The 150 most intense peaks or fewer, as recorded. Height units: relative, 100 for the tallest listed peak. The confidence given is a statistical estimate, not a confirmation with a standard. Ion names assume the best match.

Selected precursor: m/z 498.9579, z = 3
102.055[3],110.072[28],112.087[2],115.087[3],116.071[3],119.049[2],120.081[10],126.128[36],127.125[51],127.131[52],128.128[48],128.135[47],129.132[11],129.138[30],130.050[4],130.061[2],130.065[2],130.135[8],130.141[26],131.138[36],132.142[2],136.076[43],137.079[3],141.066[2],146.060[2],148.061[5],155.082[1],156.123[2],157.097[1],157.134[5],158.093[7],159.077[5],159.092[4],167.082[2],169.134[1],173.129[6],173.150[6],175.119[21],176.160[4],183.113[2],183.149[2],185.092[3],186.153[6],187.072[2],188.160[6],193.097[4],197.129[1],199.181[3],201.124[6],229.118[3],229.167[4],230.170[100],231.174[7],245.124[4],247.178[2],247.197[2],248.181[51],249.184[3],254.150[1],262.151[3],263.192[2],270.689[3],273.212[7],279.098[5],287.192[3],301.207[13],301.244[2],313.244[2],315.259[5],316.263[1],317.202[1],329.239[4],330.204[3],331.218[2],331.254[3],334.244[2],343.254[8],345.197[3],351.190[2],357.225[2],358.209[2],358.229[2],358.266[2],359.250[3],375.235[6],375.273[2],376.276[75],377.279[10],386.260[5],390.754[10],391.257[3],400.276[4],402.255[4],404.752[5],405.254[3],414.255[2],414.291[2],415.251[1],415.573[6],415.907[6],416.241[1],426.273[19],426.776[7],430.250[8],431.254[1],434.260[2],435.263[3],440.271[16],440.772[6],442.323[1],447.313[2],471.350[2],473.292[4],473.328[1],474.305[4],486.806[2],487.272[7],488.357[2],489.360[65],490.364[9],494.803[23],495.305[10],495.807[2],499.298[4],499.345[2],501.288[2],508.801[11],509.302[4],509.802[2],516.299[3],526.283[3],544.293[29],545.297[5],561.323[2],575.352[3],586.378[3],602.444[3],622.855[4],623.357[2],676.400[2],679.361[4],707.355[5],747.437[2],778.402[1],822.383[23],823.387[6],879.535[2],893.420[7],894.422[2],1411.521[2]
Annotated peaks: [(376.276, "y1"), (489.360, "y2"), (602.444, "y3"), (301.207, "b1"), (430.250, "b2"), (487.272, "b3"), (544.293, "b4"), (707.355, "b5"), (822.383, "b6"), (893.420, "b7"), (358.266, "y1-H2O"), (359.250, "y1-NH3"), (471.350, "y2-H2O"), (526.283, "b4-H2O"), (273.212, "a1"), (402.255, "a2"), (516.299, "a4"), (679.361, "a5"), (102.055, "immonium E"), (136.076, "immonium Y"), (230.170, "tag ion"), (126.128, "reporter"), (127.125, "reporter"), (127.131, "reporter"), (128.128, "reporter"), (128.135, "reporter"), (129.132, "reporter"), (129.138, "reporter"), (130.135, "reporter"), (130.141, "reporter"), (131.138, "reporter"), (132.142, "reporter isotope"), (137.079, "immonium Y isotope"), (231.174, "tag ion isotope"), (377.279, "y1 isotope"), (431.254, "b2 isotope"), (490.364, "y2 isotope"), (545.297, "b4 isotope"), (823.387, "b6 isotope"), (894.422, "b7 isotope")]
Rank 1: [TMT6plex]-AEGGYDAILK[TMT6plex]
Assignment confidence: 99%
Next best: none close
PTMs: a TMT 6/10/11-plex tag on the N-terminus and a TMT 6/10/11-plex tag on K10; Molecular formula: C62[13C]8H113N13[15N]2O20; Calculated monoisotopic mass: 1493.8495 Da; Matched intensity: 61%; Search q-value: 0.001; Stretches of unproven order: none

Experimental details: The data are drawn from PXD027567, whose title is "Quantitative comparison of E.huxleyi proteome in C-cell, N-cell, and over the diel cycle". Species sampled: Emiliania huxleyi. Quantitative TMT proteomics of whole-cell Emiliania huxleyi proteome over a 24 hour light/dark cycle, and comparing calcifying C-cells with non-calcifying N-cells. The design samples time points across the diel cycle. Digestion of the proteins employed trypsin. Acquisition: HCD on Q Exactive HF.